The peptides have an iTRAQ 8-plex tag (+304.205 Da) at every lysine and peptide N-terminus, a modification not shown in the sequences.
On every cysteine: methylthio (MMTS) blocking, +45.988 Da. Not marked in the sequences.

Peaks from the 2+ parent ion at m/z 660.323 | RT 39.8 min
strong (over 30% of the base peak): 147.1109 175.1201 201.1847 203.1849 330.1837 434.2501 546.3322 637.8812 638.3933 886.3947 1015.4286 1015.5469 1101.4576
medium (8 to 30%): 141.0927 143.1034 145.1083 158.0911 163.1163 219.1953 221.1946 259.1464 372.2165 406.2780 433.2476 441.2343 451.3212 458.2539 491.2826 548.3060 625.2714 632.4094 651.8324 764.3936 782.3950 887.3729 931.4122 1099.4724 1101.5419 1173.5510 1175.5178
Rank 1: ENFSCLTR
Estimated probability: 99%
Modified residues: only the fixed ones | Formula: C48[13C]7H90N15[15N]O17S2 | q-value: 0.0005 | Protein: Malate dehydrogenase, cytoplasmic (MDH1, P40925) | Position in protein: 150-157
Fragment assignments:
434.2501: b1
886.3947: y7
175.1201: y1
158.0911: y1-NH3
548.3060: b2
764.3936: b4-H2O
782.3950: b4
931.4122: b5
625.2714: y5

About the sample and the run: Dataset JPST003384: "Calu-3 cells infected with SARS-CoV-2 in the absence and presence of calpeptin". Organism(s): Homo sapiens. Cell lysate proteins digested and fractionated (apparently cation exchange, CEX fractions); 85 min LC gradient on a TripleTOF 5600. Sample details: strain: Calu-3; material: cells. Digest: trypsin. The peptides were measured on TripleTOF 5600.